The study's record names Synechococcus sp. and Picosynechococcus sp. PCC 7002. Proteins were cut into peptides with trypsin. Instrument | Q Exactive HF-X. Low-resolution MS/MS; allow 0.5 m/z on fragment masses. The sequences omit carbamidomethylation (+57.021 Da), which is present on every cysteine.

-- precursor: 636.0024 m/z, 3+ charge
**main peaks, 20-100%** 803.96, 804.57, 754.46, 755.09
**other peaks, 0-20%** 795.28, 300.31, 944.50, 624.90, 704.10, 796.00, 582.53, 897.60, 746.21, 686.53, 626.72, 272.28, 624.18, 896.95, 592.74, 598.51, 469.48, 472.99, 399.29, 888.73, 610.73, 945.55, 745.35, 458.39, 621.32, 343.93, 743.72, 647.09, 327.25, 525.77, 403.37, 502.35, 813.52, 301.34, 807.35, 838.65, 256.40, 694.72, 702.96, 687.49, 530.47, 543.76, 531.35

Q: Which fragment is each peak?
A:
ion	m/z
b2	300.31
y6++	343.93
b3	399.29
y8++	469.48
y10++	582.53
y11++	647.09
y6	686.53
y6 13C	687.49
y12++	704.10
y13++	754.46
y14-H2O++	795.28
y14++	803.96

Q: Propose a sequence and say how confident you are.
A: IWVTNEIIHNPSVNNR
Confidence: 99%
Alternative assignments: none

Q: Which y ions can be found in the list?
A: y6, y8, y10, y11, y12, y13 and y14.

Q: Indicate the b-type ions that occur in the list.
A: b2 and b3.

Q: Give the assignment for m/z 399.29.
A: The annotation at m/z 399.29 is b3, which stands for the first 3 residues (IWV), charge 1+.